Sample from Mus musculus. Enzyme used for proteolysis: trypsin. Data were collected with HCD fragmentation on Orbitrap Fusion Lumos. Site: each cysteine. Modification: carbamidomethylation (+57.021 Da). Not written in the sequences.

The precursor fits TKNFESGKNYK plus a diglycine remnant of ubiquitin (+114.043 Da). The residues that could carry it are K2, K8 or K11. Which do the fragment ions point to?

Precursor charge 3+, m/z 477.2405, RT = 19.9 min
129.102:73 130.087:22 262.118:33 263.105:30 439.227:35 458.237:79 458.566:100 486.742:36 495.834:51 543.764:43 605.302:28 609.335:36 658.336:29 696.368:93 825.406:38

The modified residue is K2: TK[+114.0429]NFESGKNYK. For b(3) at 458.237, y(6) at 696.368 and y(7) at 825.406, K2 gives a match and placement on K8 gives none. Compatible with b(3) at 458.237, y(6) at 696.368 and y(7) at 825.406: K2. Not compatible: K11.

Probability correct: 0.99
Ions assigned: 609.335 [y(5)], 696.368 [y(6)], 825.406 [y(7)], 486.742 [y(8)^2], 543.764 [y(9)^2], 458.237 [b(3)], 605.302 [b(4)], 129.102 [y(1)-H2O], 130.087 [y(1)-NH3], 262.118 [NF internal]